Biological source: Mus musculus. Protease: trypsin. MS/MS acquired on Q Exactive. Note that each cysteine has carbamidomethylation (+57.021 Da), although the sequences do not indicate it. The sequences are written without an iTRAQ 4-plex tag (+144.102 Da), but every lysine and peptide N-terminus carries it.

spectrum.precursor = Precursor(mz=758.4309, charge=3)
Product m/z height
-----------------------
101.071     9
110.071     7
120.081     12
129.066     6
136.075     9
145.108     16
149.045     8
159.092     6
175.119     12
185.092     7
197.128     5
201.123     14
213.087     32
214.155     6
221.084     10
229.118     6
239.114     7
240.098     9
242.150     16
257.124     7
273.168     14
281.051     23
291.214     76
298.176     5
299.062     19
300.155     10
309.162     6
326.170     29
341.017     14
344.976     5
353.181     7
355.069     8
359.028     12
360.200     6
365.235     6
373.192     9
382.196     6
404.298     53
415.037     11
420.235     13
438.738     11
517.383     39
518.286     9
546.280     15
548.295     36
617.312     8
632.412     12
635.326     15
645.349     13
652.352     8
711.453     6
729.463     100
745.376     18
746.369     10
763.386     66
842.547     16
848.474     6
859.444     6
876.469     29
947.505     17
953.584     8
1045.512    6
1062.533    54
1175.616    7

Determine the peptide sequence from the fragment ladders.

The precursor m/z of 758.4309 at charge 3+ translates to a neutral mass of 2272.271 Da.

The y ions, taken from the C-terminus, build up from water plus a proton (19.018):
y1 291.214: +272.196 = K(+144.10)
y2 404.298: +113.084 = L/I
y3 517.383: +113.085 = L/I
y4 632.412: +115.029 = D
y5 729.463: +97.051 = P
y6 842.547: +113.084 = L/I
From the last y ion up to MH+: 1430.73 = a stretch that the mass alone does not identify

b ladder (N-terminus first), start = proton (1.007):
b1 273.168: +272.161 = Q with the terminal +144.10
b2 420.235: +147.067 = F
b3 548.295: +128.060 = Q
b4 635.326: +87.031 = S
b5 763.386: +128.060 = Q
b6 876.469: +113.083 = L/I
b7 947.505: +71.036 = A
b8 1062.533: +115.028 = D
b9 1175.616: +113.083 = L/I

Given the precursor mass, the b ion at 1175.616 and the y ion at 842.547 break bonds that are 256.12 apart: a mass that would fit Q + Q

Partial sequence: QFQSQLADL{256.12}LPDLLK. Each L may be isoleucine.

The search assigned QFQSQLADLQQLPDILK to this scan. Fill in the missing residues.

256.12: QQ, 256.117 by calculation
Total: 2272.267 Da calculated, 2272.271 Da from the precursor.

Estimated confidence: 0.99
Annotation:
101.07	imm. Q
120.08	imm. F
145.11	intact tag
185.09	int(PD-CO)
201.12	int(DL-CO)
213.09	int(PD)
214.16	int(QL-CO)
229.12	int(DL)
242.15	int(QL)
257.12	int(QQ)
273.17	b_1
291.21	y_1
300.16	int(LAD)
326.17	int(LPD)
365.24	y_5^2
404.30	y_2
420.24	b_2
517.38	y_3
548.30	b_3
617.31	b_4-H2O
632.41	y_4
635.33	b_4
711.45	y_5-H2O
729.46	y_5
745.38	b_5-H2O
763.39	b_5
842.55	y_6
848.47	a_6
859.44	b_6-NH3
876.47	b_6
947.51	b_7
953.58	y_7-NH3
1045.51	b_8-NH3
1062.53	b_8
1175.62	b_9